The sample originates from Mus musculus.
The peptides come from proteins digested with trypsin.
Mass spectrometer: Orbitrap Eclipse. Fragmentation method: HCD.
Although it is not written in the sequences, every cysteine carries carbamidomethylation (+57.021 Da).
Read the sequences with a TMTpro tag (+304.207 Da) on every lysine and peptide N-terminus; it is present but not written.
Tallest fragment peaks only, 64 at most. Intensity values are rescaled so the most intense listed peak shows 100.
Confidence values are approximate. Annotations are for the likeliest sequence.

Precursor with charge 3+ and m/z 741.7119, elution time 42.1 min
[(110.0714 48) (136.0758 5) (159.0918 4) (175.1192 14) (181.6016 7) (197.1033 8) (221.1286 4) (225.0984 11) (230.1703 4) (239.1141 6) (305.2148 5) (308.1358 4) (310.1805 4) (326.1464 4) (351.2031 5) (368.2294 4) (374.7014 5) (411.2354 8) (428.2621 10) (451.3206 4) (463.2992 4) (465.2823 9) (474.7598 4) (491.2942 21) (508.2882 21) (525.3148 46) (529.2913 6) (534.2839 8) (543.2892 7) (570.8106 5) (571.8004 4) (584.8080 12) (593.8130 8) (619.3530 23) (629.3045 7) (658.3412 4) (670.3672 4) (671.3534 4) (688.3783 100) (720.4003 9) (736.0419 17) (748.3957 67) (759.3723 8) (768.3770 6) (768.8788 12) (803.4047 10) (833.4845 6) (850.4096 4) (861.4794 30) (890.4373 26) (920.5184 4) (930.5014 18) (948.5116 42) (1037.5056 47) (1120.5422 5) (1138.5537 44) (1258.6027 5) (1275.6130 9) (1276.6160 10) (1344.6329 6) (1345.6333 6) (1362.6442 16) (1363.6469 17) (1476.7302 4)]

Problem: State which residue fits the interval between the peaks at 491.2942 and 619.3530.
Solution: Observed 128.0588, residue mass 128.0586, matched to glutamine (Q).

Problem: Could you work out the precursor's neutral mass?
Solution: 2222.114 Da, where the mass equals 3 times (m/z − 1.00728).

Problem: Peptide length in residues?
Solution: A total of 16 residues.

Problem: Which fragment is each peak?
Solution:
* 175.1192 = y1
* 428.2621 = y4
* 525.3148 = y5
* 688.3783 = y6
* 803.4047 = y7
* 890.4373 = y8
* 1037.5056 = y9
* 1138.5537 = y10
* 1275.6130 = y11
* 1362.6442 = y12
* 491.2942 = b1
* 619.3530 = b2
* 748.3957 = b3
* 861.4794 = b4
* 948.5116 = b5
* 543.2892 = b6^2+
* 593.8130 = b7^2+
* 768.3770 = b10^2+
* 411.2354 = y4-NH3
* 508.2882 = y5-NH3
* 671.3534 = y6-NH3
* 1120.5422 = y10-H2O
* 629.3045 = y11-H2O^2+
* 1344.6329 = y12-H2O
* 930.5014 = b5-H2O
* 534.2839 = b6-H2O^2+
* 584.8080 = b7-H2O^2+
* 658.3412 = b8-H2O^2+
* 759.3723 = b10-H2O^2+
* 463.2992 = a1
* 720.4003 = a3
* 833.4845 = a4
* 920.5184 = a5
* 736.0419 = prec-NH3^3+
* 197.1033 = internal SH-CO
* 225.0984 = internal SH
* 239.1141 = internal HT
* 308.1358 = internal SHT-H2O
* 326.1464 = internal SHT
* 351.2031 = internal PPGV
* 110.0714 = imm(H)
* 136.0758 = imm(Y)
* 159.0918 = imm(W)
* 305.2148 = whole tag
* 1276.6160 = y11 iso1
* 1345.6333 = y12-H2O iso1
* 1363.6469 = y12 iso1

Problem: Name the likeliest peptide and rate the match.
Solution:
1. WQEISHTFSDYPPGVR, 99%

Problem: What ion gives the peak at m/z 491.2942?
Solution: m/z 491.2942 corresponds to b1, i.e. the first residue (W), charge 1+.

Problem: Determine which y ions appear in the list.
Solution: y1, y4, y5, y6, y7, y8, y9, y10, y11 and y12.